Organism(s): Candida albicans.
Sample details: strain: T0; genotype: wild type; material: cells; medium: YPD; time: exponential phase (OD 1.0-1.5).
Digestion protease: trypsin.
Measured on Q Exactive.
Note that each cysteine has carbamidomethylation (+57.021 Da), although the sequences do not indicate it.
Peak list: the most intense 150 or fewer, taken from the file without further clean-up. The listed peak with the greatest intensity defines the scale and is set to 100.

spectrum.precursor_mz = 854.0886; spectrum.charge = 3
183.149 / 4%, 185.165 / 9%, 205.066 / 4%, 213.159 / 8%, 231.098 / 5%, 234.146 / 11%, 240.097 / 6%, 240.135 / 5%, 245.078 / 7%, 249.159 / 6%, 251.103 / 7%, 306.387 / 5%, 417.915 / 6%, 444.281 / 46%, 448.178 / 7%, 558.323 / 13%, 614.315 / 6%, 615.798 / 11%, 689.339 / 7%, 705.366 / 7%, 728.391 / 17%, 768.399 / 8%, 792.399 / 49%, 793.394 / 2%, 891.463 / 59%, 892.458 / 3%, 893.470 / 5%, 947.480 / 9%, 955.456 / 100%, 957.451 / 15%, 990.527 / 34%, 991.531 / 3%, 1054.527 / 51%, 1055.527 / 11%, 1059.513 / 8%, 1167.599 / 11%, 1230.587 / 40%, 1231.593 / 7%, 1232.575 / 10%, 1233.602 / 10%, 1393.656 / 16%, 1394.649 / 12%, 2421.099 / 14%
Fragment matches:
mz,ion
234.146,y2
444.281,y4
558.323,y5
705.366,y6
792.399,y7
955.456,y8
1054.527,y9
1167.599,y10
1230.587,b11
615.798,b11 2+
1393.656,b12
728.391,y7-CH4SO
891.463,y8-CH4SO
990.527,y9-CH4SO
185.165,int(LV-CO)
213.159,int(LV)
245.078,int(ED)
251.103,int(YS)
991.531,y9-CH4SO 13C
1055.527,y9 13C
1231.593,b11 13C
1394.649,b12 13C
Potential peptides:
#1 VVKEQESSVEDYLVYSM(+15.99)NPISK - fairly confident, 90%
Elemental formula: C112H178N26O40S | Calculated mass: 2559.2414 Da | Precursor mass error: +1.0 ppm | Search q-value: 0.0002 | From protein: Uncharacterized protein (CAALFM_C306050CA, A0A1D8PKI6) | Order taken from the database: V1-D11, P19-I20, S21-K22